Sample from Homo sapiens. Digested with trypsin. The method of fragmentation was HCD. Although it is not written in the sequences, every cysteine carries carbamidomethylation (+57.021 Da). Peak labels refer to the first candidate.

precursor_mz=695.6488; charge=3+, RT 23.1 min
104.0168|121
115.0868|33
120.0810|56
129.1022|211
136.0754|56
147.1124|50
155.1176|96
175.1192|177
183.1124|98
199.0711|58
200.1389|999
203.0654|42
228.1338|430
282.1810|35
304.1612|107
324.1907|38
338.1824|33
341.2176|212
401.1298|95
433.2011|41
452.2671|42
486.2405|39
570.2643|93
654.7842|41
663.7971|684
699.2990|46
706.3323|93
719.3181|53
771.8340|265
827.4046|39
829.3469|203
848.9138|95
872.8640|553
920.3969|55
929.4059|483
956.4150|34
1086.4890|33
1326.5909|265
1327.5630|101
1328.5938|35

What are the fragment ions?
- 200.1389: a2
- 663.7971: y11^2
- 872.8640: y15^2
- 929.4059: y16^2
- 228.1338: b2
- 771.8340: y13^2
- 1326.5909: y11
- 341.2176: b3
- 829.3469: y14^2
- 175.1192: y1
- 304.1612: y2
- 570.2643: y4
- 920.3969: y16-H2O^2
- 719.3181: y12-H2O^2
- 699.2990: y5
- 203.0654: int. SD
- 433.2011: y3
- 827.4046: y6
- 324.1907: b3-NH3

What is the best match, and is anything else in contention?
1. NLLSDSEPSGEEKEHEER: 0.99

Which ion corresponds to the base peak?
The peak at m/z 200.1389 belongs to a2, i.e. the first 2 residues (NL), charge 1+, minus CO.

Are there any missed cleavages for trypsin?
Yes: after K13 (1 in all).

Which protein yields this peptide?
Protein FAM170A (FAM170A, A1A519), residues 180 to 197.

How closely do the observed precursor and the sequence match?
The theoretical value, m/z 695.6504, yields a relative error of -2.3 ppm.